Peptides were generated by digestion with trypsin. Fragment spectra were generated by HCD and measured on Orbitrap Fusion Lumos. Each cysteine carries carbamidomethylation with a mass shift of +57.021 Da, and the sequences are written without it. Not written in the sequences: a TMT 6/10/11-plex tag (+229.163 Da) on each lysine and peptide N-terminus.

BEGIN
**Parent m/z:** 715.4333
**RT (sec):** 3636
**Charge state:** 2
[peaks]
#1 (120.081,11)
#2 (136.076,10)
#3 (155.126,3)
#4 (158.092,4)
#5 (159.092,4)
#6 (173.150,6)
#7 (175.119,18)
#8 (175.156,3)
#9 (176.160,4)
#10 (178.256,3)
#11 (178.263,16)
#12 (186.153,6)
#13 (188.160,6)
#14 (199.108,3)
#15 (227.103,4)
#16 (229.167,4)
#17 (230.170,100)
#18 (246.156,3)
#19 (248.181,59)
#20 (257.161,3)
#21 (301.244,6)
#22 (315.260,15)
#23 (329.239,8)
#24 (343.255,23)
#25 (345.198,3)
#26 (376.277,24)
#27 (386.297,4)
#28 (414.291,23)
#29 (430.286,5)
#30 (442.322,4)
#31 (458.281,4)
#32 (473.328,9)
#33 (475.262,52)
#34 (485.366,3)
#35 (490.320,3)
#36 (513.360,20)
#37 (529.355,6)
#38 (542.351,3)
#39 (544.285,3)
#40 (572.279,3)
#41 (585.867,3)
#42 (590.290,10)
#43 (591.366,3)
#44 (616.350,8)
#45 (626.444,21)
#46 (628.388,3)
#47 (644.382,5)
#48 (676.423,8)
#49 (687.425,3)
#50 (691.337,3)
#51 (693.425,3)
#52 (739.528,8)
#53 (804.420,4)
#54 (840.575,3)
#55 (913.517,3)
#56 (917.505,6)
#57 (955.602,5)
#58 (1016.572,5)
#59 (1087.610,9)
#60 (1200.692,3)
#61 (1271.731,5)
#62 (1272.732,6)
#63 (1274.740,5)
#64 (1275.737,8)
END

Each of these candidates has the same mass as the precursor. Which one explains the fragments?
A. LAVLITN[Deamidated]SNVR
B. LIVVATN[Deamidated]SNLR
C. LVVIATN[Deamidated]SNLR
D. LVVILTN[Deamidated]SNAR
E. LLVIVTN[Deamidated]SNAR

A, namely LAVLITN[Deamidated]SNVR. Compare the matched b and y ions: 15 for A, 3 for B, 4 for C, 5 for D and 4 for E.

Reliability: near certain
Peak labels: y(1) (175.119) | y(4) (475.262) | y(5) (590.290) | y(6) (691.337) | y(7) (804.420) | y(8) (917.505) | y(9) (1016.572) | y(10) (1087.610) | b(1) (343.255) | b(2) (414.291) | b(3) (513.360) | b(4) (626.444) | b(5) (739.528) | b(6) (840.575) | b(7) (955.602) | y(1)-NH3 (158.092) | y(2)-NH3 (257.161) | y(5)-H2O (572.279) | a(1) (315.260) | a(2) (386.297) | a(3) (485.366) | tag ion (230.170)